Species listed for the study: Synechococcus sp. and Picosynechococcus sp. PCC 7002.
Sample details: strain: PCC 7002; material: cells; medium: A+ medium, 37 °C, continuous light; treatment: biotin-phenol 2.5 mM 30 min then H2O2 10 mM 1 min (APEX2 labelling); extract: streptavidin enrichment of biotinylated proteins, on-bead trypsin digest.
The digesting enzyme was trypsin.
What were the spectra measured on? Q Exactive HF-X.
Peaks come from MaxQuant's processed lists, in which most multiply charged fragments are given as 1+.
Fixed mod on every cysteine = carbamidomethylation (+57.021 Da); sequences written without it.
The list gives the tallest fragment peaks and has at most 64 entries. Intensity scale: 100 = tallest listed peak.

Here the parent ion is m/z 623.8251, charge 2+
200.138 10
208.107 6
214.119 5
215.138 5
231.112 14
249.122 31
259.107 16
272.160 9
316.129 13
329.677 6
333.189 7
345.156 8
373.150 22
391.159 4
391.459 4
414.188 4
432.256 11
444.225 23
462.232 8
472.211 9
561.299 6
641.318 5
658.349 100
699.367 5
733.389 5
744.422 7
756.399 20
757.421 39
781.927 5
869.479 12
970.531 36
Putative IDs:
* EFGGVVPEVASR (99%)
Modified residues: none; Monoisotopic mass: 1245.6354 Da; Explained intensity: 68%; Cleavages seen: 7 of 11; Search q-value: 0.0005; Protein: tRNA N6-adenosine threonylcarbamoyltransferase (tsaD, B1XJF0); Precursor neutral mass: 1245.636 Da; Order taken from the database: E1-F2, A10-R12
What each peak is: internal GGV at 214.119 | a2 at 249.122 | b2-H2O at 259.107 | b3-H2O at 316.129 | y6(2+) at 329.677 | y3 at 333.189 | b4-H2O at 373.150 | b4 at 391.159 | y4 at 432.256 | b5-H2O at 472.211 | y5 at 561.299 | y6-NH3 at 641.318 | y6 at 658.349 | y7 at 757.421 | y10 at 970.531